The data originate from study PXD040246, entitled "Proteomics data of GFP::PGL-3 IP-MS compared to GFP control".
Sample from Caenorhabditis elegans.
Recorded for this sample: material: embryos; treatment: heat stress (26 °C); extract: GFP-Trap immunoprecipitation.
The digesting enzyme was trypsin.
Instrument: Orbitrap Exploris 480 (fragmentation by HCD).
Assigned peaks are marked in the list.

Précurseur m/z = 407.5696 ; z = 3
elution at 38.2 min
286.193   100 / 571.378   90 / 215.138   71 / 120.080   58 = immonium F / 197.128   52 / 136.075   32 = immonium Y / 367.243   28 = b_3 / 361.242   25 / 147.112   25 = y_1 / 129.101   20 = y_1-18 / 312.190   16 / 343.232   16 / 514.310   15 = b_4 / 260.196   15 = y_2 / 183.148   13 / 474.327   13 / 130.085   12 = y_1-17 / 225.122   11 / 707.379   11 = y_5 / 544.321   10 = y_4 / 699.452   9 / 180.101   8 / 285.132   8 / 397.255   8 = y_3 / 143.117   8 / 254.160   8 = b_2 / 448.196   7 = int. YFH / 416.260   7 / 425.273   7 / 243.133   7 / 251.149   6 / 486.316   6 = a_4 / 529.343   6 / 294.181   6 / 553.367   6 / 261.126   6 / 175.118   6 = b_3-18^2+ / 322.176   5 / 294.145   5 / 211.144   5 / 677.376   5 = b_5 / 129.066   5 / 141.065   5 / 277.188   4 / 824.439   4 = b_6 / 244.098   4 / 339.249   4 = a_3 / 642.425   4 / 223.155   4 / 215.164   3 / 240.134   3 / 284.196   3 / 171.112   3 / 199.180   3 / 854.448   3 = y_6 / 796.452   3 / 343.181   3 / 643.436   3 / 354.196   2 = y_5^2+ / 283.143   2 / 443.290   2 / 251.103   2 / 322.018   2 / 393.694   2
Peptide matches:
1. RPIFYFHIK (confident)
Precursor error: +0.3 ppm
Share of listed intensity explained: 33%
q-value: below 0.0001
Source protein: Protein kinase domain-containing protein (CELE_T12G3.2, D3YT30)
Organism: Caenorhabditis elegans
Measured neutral mass: 1219.687 Da